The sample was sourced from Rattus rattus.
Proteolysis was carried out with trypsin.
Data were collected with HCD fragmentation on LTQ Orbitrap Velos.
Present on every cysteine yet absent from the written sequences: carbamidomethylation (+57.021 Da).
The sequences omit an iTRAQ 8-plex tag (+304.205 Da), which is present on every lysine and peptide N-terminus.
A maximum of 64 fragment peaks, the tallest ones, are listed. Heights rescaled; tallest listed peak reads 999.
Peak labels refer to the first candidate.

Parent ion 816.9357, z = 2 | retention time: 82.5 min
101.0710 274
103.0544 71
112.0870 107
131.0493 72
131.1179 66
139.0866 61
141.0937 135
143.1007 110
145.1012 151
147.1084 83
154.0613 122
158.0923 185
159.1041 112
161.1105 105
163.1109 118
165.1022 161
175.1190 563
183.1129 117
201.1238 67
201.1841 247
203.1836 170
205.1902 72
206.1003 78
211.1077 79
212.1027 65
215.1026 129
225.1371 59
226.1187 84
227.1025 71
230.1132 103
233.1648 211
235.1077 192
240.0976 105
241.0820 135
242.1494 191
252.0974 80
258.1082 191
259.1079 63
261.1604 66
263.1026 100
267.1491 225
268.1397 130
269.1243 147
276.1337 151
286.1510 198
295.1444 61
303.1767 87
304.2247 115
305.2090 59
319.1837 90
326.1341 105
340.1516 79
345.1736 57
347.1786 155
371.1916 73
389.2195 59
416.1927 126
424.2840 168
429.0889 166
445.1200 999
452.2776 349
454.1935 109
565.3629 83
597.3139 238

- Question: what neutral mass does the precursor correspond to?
  The calculation (m/z − 1.00728) × 2 returns 1631.857 Da.

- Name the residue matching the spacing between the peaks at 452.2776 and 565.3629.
  The gap amounts to 113.0853; the matching residue is leucine or isoleucine (L/I) at residue mass 113.0841.

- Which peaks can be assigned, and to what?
  175.1190 y(1); 303.1767 y(2); 597.3139 y(4); 452.2776 b(1); 565.3629 b(2); 158.0923 y(1)-NH3; 286.1510 y(2)-NH3; 424.2840 a(1); 371.1916 internal LQE; 101.0710 imm(Q); 112.0870 imm(R-NH3); 305.2090 intact tag

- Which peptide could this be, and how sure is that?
  FLQEVDFFQR (very strong)

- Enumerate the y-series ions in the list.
  y1, y2 and y4.

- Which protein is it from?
  Integrator complex subunit 4 (Ints4, A0ABK0LSN0, Rattus norvegicus), residues 788 to 797 (other genes whose proteins hold it: 1).

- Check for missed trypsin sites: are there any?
  It has none.

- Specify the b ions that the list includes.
  b1 and b2.